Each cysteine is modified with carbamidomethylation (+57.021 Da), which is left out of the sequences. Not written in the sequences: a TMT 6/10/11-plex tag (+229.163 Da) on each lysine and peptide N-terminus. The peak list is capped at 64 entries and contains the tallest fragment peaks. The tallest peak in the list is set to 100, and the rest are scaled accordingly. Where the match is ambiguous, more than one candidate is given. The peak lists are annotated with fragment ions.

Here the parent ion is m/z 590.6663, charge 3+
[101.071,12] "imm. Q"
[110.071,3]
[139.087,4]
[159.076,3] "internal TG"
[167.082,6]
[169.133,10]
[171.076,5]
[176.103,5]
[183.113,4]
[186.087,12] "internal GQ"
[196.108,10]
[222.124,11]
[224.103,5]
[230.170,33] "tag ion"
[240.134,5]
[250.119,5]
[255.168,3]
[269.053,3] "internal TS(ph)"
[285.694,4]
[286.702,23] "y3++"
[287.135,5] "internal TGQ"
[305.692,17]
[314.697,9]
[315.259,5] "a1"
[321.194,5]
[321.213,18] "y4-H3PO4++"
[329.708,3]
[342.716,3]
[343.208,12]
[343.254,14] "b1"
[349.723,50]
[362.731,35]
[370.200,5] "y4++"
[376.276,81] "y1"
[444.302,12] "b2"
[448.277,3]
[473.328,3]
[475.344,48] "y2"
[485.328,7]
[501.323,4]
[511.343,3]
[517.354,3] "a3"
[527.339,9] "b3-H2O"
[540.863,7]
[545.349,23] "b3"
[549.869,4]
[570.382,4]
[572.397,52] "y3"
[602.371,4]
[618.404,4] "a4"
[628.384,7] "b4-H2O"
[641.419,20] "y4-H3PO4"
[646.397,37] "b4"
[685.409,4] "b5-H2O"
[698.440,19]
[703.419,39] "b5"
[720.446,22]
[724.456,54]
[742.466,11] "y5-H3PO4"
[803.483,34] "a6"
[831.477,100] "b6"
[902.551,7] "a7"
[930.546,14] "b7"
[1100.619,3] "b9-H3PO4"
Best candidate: LTTTGQVTS(ph)PVK (0.99)
Formula: C69[13C]8H135N16[15N]2O26P; Explained intensity: 65%; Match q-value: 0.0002; Measured neutral mass: 1768.977 Da

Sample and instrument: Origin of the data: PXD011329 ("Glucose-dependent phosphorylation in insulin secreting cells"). Species: Rattus norvegicus. Conditions of this sample: strain: INS-1E; material: cell lysate; medium: Krebs-Ringer bicarbonate HEPES buffer; extract: TiO2 phosphopeptide-enriched; multiplexed conditions: high glucose 16.7 mM and low glucose 2.5 mM at 5, 30 and 60 min. Enzyme used for proteolysis: trypsin. For these measurements the instrument was LTQ Orbitrap Elite.